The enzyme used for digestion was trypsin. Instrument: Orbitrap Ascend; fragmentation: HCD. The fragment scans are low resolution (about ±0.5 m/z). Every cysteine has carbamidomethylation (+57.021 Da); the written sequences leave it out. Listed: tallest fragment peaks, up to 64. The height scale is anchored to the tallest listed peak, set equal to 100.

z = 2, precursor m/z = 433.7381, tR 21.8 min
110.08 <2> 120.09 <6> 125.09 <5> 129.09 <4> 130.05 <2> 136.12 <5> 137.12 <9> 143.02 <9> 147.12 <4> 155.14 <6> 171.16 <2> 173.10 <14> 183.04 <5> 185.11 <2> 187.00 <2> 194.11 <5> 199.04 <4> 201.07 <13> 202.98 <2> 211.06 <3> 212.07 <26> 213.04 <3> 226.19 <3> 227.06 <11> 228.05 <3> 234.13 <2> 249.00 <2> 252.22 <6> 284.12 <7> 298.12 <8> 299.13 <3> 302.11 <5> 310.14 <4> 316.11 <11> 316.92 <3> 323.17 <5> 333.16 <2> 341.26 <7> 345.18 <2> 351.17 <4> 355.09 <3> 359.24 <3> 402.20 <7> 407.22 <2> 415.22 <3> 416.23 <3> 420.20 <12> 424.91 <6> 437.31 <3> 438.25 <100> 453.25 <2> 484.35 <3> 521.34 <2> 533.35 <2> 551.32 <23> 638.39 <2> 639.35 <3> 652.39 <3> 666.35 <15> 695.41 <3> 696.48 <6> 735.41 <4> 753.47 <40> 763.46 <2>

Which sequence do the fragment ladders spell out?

In neutral form, the 2+ precursor at m/z 433.7381 has a mass of 865.462 Da.

y ladder as read from the C-terminus, with water plus a proton (19.018) as the base:
y 155.14: +136.12 = a gap that this step does not resolve
y 212.07: +56.93 = G
y 341.26: +129.19 = E
y 438.25: +96.99 = P
y 551.32: +113.07 = L/I
y 666.35: +115.03 = D
y 753.47: +87.12 = S
Spacing between the final y ion and MH+: 113.00 = L/I

The b-ion series, read from the N-terminus, with a start of 1.007 (one proton):
b2 201.07: +200.06 = a gap that may be A + E, or L/I + S, or T + V (this step gives no order)
b3 316.11: +115.04 = D

Sequence with mass gaps: LSDLPEG[136.12 Da]. Mass does not tell L from I, so L stands for either.

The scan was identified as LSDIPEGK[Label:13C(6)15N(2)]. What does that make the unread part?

The gap of 136.12 is K[Label:13C(6)15N(2)], calculated 136.109.
Whole peptide: calculated 865.464 Da, measured 865.462.

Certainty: 0.99
Assigned peaks: 137.12 (y1-H2O) | 155.14 (y1) | 173.10 (a2) | 183.04 (b2-H2O) | 194.11 (y2-H2O) | 201.07 (b2) | 212.07 (y2) | 298.12 (b3-H2O) | 316.11 (b3) | 323.17 (y3-H2O) | 341.26 (y3) | 420.20 (y4-H2O) | 438.25 (y4) | 533.35 (y5-H2O) | 551.32 (y5) | 666.35 (y6) | 735.41 (y7-H2O) | 753.47 (y7)